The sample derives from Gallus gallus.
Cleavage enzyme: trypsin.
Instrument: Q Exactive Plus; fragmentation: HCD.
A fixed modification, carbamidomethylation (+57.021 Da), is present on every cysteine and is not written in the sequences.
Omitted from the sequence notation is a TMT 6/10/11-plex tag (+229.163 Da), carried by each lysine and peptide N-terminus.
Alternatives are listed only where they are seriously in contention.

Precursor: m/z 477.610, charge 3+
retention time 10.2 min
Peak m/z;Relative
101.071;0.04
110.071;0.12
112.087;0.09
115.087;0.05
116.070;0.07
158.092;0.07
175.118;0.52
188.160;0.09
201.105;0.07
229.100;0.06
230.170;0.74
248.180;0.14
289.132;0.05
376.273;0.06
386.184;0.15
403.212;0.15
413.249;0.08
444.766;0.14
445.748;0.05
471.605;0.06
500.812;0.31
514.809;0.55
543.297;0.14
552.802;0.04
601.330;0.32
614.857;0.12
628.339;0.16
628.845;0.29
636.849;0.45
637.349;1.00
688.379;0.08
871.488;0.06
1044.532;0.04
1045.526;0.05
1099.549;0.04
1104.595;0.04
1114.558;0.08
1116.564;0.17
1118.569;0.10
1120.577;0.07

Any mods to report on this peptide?
The answer is no.

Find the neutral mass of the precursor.
A neutral mass of 1429.808 Da follows from (m/z − 1.00728) × 3.

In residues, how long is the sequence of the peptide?
Peptide length = 8 residues.

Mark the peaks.
230.170: whole tag
514.809: b5^2
175.118: y1
628.845: b7^2
386.184: y3-NH3
403.212: y3
444.766: y5^2
543.297: b3
112.087: Imm-R-NH3
158.092: y1-NH3
871.488: y5-NH3
471.605: precursor-H2O^3
289.132: y2-NH3
1104.595: y7
101.071: Imm-Q
552.802: y7^2

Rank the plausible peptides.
{"PSEQKPMR": 0.98}

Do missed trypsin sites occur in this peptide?
No site was missed.

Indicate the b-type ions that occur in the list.
b3, b5 and b7.